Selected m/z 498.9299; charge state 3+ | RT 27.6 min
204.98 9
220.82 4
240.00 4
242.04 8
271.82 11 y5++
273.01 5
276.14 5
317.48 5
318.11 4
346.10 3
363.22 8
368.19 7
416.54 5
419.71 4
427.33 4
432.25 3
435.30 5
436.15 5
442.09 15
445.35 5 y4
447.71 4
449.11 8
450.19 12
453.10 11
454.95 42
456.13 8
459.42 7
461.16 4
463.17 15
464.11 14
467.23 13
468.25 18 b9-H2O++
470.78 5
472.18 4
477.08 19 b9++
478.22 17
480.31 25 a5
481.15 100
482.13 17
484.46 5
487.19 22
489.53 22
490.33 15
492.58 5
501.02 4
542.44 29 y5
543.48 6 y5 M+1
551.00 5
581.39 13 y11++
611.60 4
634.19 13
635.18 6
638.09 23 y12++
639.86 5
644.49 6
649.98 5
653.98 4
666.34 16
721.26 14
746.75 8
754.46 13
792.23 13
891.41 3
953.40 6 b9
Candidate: YGLSSKDTTPGQIK
Estimated probability: 90%
Other candidates: -
PTMs: none; Precursor mass error: -3.1 ppm; Matched intensity: 21%; Species: Eubacterium maltosivorans; Precursor neutral mass: 1493.768 Da; Order not shown by the fragments: Y1-G2, S4-T9, G11-K14

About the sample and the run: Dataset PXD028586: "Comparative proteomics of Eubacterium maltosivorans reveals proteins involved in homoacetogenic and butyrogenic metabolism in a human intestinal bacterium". The sample analysed here came from Eubacterium maltosivorans. Sample details: material: cells; time: late exponential phase. Proteolysis was carried out with trypsin. Instrument used: LTQ Orbitrap. Fragmentation used: CID. Expect fragment mass errors of up to 0.5 m/z.